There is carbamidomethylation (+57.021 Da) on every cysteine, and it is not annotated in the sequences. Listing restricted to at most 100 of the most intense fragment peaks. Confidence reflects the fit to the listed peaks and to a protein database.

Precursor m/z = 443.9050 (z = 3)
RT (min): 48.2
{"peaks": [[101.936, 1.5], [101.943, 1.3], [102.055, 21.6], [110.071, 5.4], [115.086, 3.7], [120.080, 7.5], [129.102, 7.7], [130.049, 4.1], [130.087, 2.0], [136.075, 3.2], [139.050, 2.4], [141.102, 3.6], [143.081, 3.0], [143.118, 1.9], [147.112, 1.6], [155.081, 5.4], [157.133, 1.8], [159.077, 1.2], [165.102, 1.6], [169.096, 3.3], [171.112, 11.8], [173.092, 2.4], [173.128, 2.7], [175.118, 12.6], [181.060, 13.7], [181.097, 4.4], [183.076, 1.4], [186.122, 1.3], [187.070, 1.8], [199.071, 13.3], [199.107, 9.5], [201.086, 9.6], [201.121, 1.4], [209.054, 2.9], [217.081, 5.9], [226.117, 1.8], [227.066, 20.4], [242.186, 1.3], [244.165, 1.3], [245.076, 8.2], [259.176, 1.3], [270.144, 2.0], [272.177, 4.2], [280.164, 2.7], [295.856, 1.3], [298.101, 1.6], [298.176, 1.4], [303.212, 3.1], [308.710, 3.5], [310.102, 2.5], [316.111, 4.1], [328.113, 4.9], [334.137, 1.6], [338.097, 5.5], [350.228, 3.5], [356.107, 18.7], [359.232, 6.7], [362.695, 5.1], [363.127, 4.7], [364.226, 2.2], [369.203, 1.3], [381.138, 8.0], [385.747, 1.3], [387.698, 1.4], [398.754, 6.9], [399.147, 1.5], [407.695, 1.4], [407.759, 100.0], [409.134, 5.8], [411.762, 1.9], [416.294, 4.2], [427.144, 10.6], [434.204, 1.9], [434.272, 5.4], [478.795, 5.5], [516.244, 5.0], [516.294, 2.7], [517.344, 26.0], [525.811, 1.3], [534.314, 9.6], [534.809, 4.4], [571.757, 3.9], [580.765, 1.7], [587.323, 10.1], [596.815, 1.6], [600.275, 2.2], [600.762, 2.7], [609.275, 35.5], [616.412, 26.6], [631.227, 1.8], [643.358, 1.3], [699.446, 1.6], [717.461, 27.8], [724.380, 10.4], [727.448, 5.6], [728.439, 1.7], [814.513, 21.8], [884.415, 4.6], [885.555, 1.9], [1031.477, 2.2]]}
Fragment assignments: 102.06 (a_1), 115.09 (AA-CO internal), 141.10 (AP-CO internal), 143.08 (AA internal), 169.10 (AP internal), 171.11 (PT-CO internal), 173.09 (EA-CO internal), 173.13 (TV-CO internal), 175.12 (y_1), 181.10 (PT-H2O internal), 183.08 (EA-H2O internal), 199.11 (PT internal), 201.09 (EA internal), 201.12 (TV internal), 217.08 (a_2), 227.07 (b_2-H2O), 242.19 (LK internal), 245.08 (b_2), 259.18 (y_4 2+), 270.14 (APT internal), 280.16 (PTV-H2O internal), 298.10 (DEA-H2O internal), 298.18 (PTV internal), 303.21 (y_2), 308.71 (y_5 2+), 316.11 (DEA internal), 350.23 (y_6-H2O 2+), 356.11 (b_3-H2O), 359.23 (y_6 2+), 398.75 (y_7-H2O 2+), 407.76 (y_7 2+), 416.29 (y_3), 427.14 (b_4-H2O), 434.27 (y_8-H2O 2+), 478.80 (y_9 2+), 517.34 (y_4), 534.31 (y_10-H2O 2+), 534.81 (y_10-NH3 2+), 616.41 (y_5), 699.45 (y_6-H2O), 717.46 (y_6), 814.51 (y_7), 885.56 (y_8)
Interpretation: EDEAAPTVTLKR (0.99)
Modified residues: none; Share of listed intensity explained: 64%; Observed mass: 1328.693 Da; Cleavage: one end was not made by the enzyme

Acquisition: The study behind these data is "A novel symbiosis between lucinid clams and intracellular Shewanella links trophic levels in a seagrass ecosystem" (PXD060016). Sample details: organism: Loripes orbiculatus with symbionts (Candidatus Thiodiazotropha taylori, Shewanella sp.); material: gill tissue; setting: intertidal seagrass sediment. The protease here was trypsin. Recorded with HCD fragmentation (instrument: Q Exactive HF).